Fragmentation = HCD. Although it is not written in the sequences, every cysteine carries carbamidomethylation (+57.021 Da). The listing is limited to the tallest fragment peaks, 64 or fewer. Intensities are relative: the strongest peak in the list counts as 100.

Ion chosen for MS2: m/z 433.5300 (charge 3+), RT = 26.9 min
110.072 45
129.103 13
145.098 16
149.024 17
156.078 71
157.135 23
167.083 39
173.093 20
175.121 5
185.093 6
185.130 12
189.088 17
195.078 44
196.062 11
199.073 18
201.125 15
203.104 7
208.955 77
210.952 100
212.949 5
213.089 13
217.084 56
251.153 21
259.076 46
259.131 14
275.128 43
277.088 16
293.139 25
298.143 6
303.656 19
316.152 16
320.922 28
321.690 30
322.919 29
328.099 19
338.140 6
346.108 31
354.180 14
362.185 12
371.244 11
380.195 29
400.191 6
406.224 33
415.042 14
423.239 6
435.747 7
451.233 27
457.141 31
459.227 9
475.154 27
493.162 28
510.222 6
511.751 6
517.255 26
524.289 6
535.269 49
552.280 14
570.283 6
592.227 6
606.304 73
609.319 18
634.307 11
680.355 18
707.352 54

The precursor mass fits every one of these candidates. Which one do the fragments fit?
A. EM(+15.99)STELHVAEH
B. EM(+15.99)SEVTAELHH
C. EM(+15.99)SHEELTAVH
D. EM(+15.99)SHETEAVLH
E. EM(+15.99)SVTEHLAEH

B; EM(+15.99)SEVTAELHH. In terms of matched b and y ions, the counts are 3 for A, 12 for B, 3 for C, 3 for D and 5 for E.

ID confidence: secure, 99%
Interpreted peaks:
* 110.072 = H immonium
* 156.078 = y1
* 213.089 = b2-CH4SO
* 259.076 = b2-H2O
* 259.131 = y4-H2O^2
* 275.128 = y2-H2O
* 277.088 = b2
* 293.139 = y2
* 298.143 = internal SEV-H2O
* 303.656 = y5^2
* 316.152 = internal SEV
* 346.108 = b3-H2O
* 354.180 = y6^2
* 362.185 = internal ELH-H2O
* 380.195 = internal ELH
* 406.224 = y3
* 451.233 = internal AELH
* 459.227 = y8-H2O^2
* 475.154 = b4-H2O
* 493.162 = b4
* 511.751 = y9^2
* 517.255 = y4-H2O
* 535.269 = y4
* 592.227 = b5
* 606.304 = y5
* 707.352 = y6